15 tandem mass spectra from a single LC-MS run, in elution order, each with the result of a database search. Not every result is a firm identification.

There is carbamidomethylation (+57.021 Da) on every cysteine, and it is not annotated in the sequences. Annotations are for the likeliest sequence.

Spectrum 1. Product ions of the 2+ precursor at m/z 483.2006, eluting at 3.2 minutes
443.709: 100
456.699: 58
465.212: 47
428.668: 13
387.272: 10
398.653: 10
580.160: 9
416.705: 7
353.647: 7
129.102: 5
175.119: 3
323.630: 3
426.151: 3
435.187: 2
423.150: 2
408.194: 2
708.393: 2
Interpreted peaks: none
Likeliest peptide: no peptide assigned

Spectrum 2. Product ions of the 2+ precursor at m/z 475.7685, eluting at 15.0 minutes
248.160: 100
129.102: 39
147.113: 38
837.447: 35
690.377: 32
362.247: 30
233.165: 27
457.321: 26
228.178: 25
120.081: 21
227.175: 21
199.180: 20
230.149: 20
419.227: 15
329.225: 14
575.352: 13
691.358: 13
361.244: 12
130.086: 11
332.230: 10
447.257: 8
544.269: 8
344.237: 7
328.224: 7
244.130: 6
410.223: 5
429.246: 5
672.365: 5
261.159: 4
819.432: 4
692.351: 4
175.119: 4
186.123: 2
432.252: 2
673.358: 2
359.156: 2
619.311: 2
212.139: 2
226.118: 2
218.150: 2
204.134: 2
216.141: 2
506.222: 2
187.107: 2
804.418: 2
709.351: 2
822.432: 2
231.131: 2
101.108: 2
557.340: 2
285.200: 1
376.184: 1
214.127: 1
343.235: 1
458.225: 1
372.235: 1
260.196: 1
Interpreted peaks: 147.11 y1+ +K; 332.23 y3+ +GK; 447.26 y4+ +D; 575.35 y5+ +K; 690.38 y6+ +D; 837.45 y7+ +F; 419.23 y7++; 261.16 b2+ +LF; 376.18 b3+ +D; 619.31 b5+ +KD; 804.42 b7+ +GK; 129.10 y1-H2O+; 130.09 y1-NH3+; 429.25 y4-H2O+; 557.34 y5-H2O+; 672.37 y6-H2O+; 673.36 y6-NH3+; 819.43 y7-H2O+; 410.22 y7-H2O++; 244.13 b4-NH3++; 233.17 a2+; 359.16 int. DKD; 506.22 int. FDKD; 101.11 imm K; 120.08 imm F
Likeliest peptide: LFDKDGKK [95%]
Bonds covered: 6 of 7

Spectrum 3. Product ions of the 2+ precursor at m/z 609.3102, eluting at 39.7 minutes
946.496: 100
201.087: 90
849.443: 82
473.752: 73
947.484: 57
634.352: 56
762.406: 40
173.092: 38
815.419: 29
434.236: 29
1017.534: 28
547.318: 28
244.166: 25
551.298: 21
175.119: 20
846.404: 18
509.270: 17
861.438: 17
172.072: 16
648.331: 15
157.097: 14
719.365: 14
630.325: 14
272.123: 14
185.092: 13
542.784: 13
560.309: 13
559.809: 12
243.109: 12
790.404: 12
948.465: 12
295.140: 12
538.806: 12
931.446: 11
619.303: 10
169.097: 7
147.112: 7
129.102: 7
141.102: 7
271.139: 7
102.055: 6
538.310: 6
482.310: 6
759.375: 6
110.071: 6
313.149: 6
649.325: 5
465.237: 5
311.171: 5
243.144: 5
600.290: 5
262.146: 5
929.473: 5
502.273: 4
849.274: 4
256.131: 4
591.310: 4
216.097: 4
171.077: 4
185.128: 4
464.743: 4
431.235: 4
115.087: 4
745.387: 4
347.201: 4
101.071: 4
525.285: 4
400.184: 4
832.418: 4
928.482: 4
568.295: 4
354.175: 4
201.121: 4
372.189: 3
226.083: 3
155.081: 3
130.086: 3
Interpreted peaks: none
Likeliest peptide: none found

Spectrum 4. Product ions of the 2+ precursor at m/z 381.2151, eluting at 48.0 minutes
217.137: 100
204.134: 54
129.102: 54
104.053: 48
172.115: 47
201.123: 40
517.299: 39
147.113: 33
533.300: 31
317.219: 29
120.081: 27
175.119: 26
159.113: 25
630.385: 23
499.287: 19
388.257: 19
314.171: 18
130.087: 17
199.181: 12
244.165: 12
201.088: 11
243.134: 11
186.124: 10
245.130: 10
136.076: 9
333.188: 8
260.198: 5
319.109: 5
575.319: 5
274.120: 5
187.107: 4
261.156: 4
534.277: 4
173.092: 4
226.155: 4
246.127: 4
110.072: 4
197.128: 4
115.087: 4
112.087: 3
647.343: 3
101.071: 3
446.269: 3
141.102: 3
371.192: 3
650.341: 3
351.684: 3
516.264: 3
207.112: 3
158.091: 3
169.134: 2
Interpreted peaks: 147.11 y1+ +K; 204.13 y2+ +G; 317.22 y3+ +L; 388.26 y4+ +A; 517.30 y5+ +E; 630.39 y6+ +I; 245.13 b2+ +MI; 129.10 y1-H2O+; 130.09 y1-NH3+; 186.12 y2-H2O+; 187.11 y2-NH3+; 499.29 y5-H2O+; 217.14 a2+; 173.09 int. EA-CO; 201.09 int. EA; 243.13 int. IE; 314.17 int. IEA; 371.19 int. EALG; 104.05 imm M
Likeliest peptide: MIEALGK [98%]
Bonds covered: 6 of 6

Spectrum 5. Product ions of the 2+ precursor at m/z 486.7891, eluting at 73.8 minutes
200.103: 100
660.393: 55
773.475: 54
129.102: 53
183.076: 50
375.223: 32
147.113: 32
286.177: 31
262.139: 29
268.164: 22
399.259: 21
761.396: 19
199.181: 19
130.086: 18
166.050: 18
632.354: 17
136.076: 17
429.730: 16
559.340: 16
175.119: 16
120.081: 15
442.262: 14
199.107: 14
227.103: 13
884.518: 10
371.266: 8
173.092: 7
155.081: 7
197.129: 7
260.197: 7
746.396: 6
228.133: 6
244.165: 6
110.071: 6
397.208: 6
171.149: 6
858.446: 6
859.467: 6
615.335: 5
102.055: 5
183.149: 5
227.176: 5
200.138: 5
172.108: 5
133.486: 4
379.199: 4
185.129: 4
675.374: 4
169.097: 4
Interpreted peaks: 147.11 y1+ +K; 262.14 y2+ +D; 375.22 y3+ +I; 559.34 y5+ +AI; 660.39 y6+ +T; 773.48 y7+ +I; 200.10 b2+ +AQ; 129.10 y1-H2O+; 130.09 y1-NH3+; 442.26 y8-H2O++; 183.08 b2-NH3+; 397.21 b4-NH3+; 172.11 a2+; 155.08 int. TA-H2O; 173.09 int. TA; 185.13 int. AI; 199.18 int. II-CO; 227.18 int. II; 268.16 int. ITA-H2O; 286.18 int. ITA; 399.26 int. ITAI
Likeliest peptide: AQITAIIDK [45%] / AQITALIDK [45%]
The I/L forms fit the peaks equally well.

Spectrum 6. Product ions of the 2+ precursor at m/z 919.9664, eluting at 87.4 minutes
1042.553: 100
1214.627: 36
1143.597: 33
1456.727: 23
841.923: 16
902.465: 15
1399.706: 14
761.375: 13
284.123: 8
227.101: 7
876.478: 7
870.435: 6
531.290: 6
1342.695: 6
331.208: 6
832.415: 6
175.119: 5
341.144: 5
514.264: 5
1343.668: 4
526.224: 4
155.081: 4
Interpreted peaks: none
Likeliest peptide: no reliable match

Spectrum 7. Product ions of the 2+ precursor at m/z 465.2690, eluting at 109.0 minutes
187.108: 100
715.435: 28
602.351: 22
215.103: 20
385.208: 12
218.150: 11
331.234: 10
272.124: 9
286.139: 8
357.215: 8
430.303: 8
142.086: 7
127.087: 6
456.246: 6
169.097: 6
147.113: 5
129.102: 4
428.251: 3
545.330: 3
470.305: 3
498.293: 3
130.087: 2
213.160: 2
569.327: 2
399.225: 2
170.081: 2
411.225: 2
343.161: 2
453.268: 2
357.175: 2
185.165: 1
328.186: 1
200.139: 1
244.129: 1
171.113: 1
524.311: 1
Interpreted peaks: 147.11 y1+ +K; 218.15 y2+ +A; 602.35 y6+; 715.44 y7+ +L; 215.10 b2+ +VD; 328.19 b3+ +L; 399.23 b4+ +A; 129.10 y1-H2O+; 130.09 y1-NH3+; 200.14 y2-H2O+; 187.11 a2+; 385.21 int. AELA
Likeliest peptide: VDLAELAAK [75%]

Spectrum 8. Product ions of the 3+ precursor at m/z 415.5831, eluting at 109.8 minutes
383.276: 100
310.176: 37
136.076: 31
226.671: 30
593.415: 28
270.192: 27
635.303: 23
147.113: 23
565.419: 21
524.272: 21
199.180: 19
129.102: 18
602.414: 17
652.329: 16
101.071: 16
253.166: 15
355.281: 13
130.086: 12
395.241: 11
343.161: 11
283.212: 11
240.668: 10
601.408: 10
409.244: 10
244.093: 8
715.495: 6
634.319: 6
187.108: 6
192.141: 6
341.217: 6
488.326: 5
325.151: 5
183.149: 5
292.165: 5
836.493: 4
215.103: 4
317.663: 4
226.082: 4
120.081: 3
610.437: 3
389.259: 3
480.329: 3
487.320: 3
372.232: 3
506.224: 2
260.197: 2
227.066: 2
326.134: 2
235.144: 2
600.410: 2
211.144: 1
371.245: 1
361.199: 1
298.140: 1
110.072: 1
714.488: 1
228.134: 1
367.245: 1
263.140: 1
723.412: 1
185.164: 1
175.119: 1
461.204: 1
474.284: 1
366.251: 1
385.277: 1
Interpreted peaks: none
Likeliest peptide: none found

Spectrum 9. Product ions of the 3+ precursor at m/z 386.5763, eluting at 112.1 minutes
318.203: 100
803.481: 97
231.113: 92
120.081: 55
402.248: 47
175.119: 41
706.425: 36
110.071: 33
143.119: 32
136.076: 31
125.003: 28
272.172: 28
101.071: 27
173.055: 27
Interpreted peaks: 175.12 y1+ +R; 272.17 y2+ +P; 318.20 y5++ +HLL; 803.48 y7+ +PA; 402.25 y7++; 101.07 a2+; 110.07 imm H
Likeliest peptide: AGLLPAHLLPR [90%]
Bonds covered: 4 of 10

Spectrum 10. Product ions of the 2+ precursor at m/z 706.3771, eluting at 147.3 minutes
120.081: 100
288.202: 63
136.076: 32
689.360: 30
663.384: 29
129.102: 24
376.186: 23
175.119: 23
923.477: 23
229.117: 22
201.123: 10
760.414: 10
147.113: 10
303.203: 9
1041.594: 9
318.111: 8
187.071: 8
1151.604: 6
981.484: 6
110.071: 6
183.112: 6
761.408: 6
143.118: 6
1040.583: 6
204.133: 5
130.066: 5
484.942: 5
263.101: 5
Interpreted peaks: 147.11 y1+ +K; 204.13 y2+ +G; 303.20 y3+ +V; 760.41 y8+; 923.48 y9+ +Y; 229.12 b2+ +LD; 376.19 b3+ +F; 129.10 y1-H2O+; 201.12 a2+; 263.10 int. DF; 120.08 imm F; 136.08 imm Y
Likeliest peptide: LDFLYESGLAVGK [98%]
Bonds covered: 7 of 12

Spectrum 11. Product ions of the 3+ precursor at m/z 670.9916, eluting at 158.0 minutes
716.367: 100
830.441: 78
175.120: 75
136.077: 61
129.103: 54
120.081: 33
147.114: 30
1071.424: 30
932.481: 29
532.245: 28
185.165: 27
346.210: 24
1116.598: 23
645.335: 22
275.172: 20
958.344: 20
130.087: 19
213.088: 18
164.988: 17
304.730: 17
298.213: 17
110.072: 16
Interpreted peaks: none
Likeliest peptide: unidentified

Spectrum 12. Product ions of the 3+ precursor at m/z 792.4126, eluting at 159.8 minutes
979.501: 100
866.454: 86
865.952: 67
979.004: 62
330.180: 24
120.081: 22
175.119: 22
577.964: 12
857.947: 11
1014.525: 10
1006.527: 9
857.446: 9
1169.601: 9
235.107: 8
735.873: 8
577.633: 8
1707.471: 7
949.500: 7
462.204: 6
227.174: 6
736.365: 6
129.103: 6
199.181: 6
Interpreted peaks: none
Likeliest peptide: not identified

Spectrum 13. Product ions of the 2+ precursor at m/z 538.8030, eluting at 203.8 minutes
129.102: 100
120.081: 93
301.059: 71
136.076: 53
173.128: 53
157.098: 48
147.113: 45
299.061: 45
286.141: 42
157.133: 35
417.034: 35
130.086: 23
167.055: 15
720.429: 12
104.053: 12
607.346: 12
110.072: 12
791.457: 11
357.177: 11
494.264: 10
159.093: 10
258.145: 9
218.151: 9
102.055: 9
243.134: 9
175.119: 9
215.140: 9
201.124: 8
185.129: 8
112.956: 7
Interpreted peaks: none
Likeliest peptide: unidentified

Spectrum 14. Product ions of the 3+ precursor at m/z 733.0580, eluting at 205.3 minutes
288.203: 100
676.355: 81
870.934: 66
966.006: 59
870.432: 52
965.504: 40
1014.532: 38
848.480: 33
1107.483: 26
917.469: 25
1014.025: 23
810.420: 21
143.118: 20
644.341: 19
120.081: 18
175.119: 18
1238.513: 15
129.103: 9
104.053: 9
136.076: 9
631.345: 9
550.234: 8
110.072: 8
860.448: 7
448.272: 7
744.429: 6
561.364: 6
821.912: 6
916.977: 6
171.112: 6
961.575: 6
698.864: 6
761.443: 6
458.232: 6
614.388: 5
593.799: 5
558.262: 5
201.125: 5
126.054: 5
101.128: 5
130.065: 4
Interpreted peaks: none
Likeliest peptide: unassigned

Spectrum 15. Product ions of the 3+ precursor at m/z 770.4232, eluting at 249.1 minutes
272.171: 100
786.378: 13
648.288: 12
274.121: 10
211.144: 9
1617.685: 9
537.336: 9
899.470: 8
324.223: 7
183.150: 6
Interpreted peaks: 272.17 y2+ +PR; 648.29 y6+; 274.12 b2+ +IC; 786.38 b8+; 899.47 b9+ +I; 183.15 int. IP-CO; 211.14 int. IP; 537.34 int. PLLVN
Likeliest peptide: ICIAEAGAIPLLVNLLSSSDPR [60%]

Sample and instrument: The protein sample was treated with trypsin for digestion. Instrument used: Q Exactive.